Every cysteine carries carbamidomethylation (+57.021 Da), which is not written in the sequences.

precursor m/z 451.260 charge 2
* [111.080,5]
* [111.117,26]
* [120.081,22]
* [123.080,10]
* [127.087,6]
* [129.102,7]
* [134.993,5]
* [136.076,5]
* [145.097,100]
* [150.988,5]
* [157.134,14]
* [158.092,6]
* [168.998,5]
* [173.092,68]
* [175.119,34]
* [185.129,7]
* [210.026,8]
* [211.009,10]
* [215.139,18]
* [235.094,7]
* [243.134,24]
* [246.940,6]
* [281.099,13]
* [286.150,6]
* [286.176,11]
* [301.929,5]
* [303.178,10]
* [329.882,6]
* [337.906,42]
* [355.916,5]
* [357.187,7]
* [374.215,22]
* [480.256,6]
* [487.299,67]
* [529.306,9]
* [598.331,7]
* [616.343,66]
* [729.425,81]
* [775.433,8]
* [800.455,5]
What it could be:
#1 TALELAQR (firm, 99%)
Modified residues: none; Chemical formula: C38H68N12O13; Calculated monoisotopic mass: 900.5029 Da; Bonds covered: 7 of 7; Protein's organism: Synechococcus elongatus; Neutral mass: 900.505 Da
Assignments:
- 145.097: a2
- 157.134: int AL-CO
- 158.092: y1-NH3
- 173.092: b2
- 175.119: y1
- 185.129: int AL
- 215.139: int LE-CO
- 243.134: int LE
- 286.150: y2-NH3
- 286.176: b3
- 303.178: y2
- 357.187: y3-NH3
- 374.215: y3
- 487.299: y4
- 598.331: y5-H2O
- 616.343: y5
- 729.425: y6
- 800.455: y7

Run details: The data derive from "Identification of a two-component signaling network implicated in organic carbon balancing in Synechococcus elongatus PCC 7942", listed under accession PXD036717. Biological source: Synechococcus elongatus PCC 7942 = FACHB-805. Sample conditions: strain: PCC 7942; material: cells; genotype: sucrose export strain (CscB-SPS); extract: streptavidin-enriched biotinylated proteins; comparison: ManS-APEX2 bait versus parent strain without fusion. The protein sample was treated with trypsin for digestion. The mass spectrometer used for acquisition was Q Exactive. Fragment m/z values are singly charged equivalents where a charge could be assigned, and as recorded otherwise.